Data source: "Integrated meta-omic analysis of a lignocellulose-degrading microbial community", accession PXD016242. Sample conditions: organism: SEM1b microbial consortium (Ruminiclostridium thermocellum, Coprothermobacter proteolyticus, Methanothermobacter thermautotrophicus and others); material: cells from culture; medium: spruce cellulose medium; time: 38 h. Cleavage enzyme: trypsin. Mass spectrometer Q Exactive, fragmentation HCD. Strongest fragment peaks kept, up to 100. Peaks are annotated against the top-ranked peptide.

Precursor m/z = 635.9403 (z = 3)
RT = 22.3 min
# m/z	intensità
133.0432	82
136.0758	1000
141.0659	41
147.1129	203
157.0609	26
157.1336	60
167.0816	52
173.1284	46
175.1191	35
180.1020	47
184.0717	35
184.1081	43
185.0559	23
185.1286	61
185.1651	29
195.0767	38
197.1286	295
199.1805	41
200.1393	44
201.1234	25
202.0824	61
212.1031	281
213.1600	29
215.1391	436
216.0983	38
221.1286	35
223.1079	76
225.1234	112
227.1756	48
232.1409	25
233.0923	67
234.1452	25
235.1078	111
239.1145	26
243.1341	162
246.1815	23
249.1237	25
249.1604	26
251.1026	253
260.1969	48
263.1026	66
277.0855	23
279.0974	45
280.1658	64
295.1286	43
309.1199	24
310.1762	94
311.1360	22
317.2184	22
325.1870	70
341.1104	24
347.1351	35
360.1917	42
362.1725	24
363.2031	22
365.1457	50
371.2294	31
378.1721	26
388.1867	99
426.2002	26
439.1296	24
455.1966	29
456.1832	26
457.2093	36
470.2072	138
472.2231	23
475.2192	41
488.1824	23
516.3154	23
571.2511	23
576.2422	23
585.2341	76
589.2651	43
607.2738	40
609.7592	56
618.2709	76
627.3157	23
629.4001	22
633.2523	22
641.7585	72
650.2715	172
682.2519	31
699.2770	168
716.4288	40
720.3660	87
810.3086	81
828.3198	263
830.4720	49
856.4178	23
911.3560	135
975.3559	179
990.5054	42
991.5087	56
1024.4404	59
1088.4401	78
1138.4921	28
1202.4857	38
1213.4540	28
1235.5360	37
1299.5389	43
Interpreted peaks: imm(C(cam)) at 133.04, imm(Y) at 136.08, y1 at 147.11, internal SN-H2O at 184.07, internal NP-CO at 184.11, internal SN at 202.08, internal NP at 212.10, a2 at 215.14, internal YS-CO at 223.11, b2-H2O at 225.12, internal YS-H2O at 233.09, b2 at 243.13, internal YS at 251.10, internal M(+15.99)E at 277.09, y2 at 310.18, internal PNL at 325.19, internal YSN-H2O at 347.14, internal YSN at 365.15, b3-H2O at 388.19, internal DC(+57.02)Y at 439.13, y7-CH4SO 2+ at 456.18, y3 at 470.21, internal PNLM(+15.99) at 472.22, b4-H2O at 475.22, y7 2+ at 488.18, y4 at 585.23, b5-H2O at 589.27, b5 at 607.27, y10-CH4SO 2+ at 618.27, y10-NH3 2+ at 641.76, y10 2+ at 650.27, y5-NH3 at 682.25, y5 at 699.28, y6-H2O at 810.31, y6 at 828.32, y7-CH4SO at 911.36, y7 at 975.36, y8-CH4SO at 1024.44, y8 at 1088.44, y9-CH4SO at 1138.49, y9 at 1202.49, y10-CH4SO at 1235.54, y10 at 1299.54
Peptide call: ELYSNPNLM(+15.99)ENDC(+57.02)YK (0.99)
Theoretical neutral mass: 1904.7921 Da
Explained intensity: 68%
Backbone bonds with an ion: 11 of 14
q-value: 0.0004
Protein: Glucose-6-phosphate isomerase (pgi, A3DBX9)
Location: 238-252